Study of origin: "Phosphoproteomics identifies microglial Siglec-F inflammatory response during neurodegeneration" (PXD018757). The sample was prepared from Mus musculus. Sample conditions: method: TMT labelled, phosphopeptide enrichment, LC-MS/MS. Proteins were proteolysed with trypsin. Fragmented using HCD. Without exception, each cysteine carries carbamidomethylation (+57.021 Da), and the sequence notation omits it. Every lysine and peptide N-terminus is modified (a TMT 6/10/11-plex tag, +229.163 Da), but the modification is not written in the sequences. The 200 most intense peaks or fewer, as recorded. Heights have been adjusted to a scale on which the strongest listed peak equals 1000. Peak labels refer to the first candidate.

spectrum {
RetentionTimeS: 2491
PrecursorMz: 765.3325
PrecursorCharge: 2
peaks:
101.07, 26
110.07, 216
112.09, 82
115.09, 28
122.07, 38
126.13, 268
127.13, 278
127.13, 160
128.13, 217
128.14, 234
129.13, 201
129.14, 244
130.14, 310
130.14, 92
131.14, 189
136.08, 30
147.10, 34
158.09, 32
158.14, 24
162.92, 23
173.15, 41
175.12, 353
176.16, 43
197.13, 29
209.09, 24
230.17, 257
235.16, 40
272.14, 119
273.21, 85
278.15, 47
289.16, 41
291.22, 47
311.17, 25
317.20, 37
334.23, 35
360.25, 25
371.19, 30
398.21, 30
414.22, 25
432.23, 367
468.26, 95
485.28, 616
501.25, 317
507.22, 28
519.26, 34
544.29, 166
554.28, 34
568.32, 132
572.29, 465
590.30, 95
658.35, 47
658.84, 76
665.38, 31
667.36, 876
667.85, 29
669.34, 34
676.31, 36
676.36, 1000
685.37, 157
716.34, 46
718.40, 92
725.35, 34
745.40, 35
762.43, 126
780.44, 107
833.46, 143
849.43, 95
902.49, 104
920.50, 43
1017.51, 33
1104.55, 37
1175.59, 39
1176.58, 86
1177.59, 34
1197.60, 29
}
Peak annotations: 175.12 is y1 +R, 289.16 is y2 +N, 485.28 is y4 +PV, 317.20 is b1 +S, 432.23 is b2 +D, 158.09 is y1-NH3, 272.14 is y2-NH3, 468.26 is y4-NH3, 568.32 is y5-H3PO4, 665.38 is y6-H3PO4, 762.43 is y7-H3PO4, 833.46 is y8-H3PO4, 414.22 is b2-H2O, 501.25 is b3-H3PO4, 572.29 is b4-H3PO4, 669.34 is b5-H3PO4, 716.34 is prec-H3PO4²⁺, 311.17 is internal PVN, 112.09 is imm. R-NH3, 230.17 is cleaved tag, 126.13 is tag reporter, 127.13 is tag reporter, 127.13 is tag reporter, 128.13 is tag reporter, 128.14 is tag reporter, 129.13 is tag reporter, 129.14 is tag reporter, 130.14 is tag reporter, 130.14 is tag reporter, 131.14 is tag reporter
Call: SDS(+79.97)APPT(+79.97)PVNR, probability 0.95
Modified residues: phosphorylation on S3 and phosphorylation on T7
Chemical formula: C55[13C]4H99N16[15N]O26P2
Error: -1.5 ppm
Matched intensity: 57%
Backbone bonds with an ion: 5 of 10
Stretches of unproven order: S3-T7, P8-V9